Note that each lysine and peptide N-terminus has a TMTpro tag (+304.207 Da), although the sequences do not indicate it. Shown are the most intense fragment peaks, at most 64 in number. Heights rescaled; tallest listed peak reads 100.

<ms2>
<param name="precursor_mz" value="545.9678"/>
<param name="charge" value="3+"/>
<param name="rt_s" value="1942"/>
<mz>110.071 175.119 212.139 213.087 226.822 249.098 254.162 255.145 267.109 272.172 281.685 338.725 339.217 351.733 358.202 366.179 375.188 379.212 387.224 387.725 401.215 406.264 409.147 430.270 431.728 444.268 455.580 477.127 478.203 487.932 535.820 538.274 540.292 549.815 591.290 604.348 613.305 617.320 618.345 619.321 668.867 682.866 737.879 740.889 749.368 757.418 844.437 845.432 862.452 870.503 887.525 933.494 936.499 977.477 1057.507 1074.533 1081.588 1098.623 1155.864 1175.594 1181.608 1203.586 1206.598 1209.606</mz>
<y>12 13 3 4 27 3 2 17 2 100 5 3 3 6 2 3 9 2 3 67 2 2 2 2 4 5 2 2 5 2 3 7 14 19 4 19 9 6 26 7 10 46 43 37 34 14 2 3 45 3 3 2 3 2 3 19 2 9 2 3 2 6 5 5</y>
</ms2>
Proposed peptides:
1) TRPDLPNHEPR (99%)
Modifications: only the fixed ones
Formula: C64[13C]7H115N21[15N]2O21
Monoisotopic mass: 1634.8813 Da
Mass error: +0.1 ppm
Bond coverage: 9 of 10
Measured neutral mass: 1634.882 Da
Order not shown by the fragments: P6-N7
Peak assignments: 175.119 is y_1, 272.172 is y_2, 401.215 is y_3, 538.274 is y_4, 749.368 is y_6, 375.188 is y_6^2+, 862.452 is y_7, 431.728 is y_7^2+, 977.477 is y_8, 1074.533 is y_9, 406.264 is b_1, 281.685 is b_2^2+, 387.725 is b_4^2+, 887.525 is b_5, 444.268 is b_5^2+, 1098.623 is b_7, 549.815 is b_7^2+, 618.345 is b_8^2+, 682.866 is b_9^2+, 254.162 is y_2-H2O, 255.145 is y_2-NH3, 366.179 is y_6-H2O^2+, 844.437 is y_7-H2O, 845.432 is y_7-NH3, 1057.507 is y_9-NH3, 757.418 is b_4-NH3, 379.212 is b_4-NH3^2+, 870.503 is b_5-NH3, 1081.588 is b_7-NH3, 540.292 is parent-NH3^3+, 213.087 is int PD, 249.098 is int HE-H2O, 267.109 is int HE, 478.203 is int PNHE, 110.071 is imm H

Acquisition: The digest was prepared with trypsin. Spectra were acquired on Orbitrap Fusion Lumos.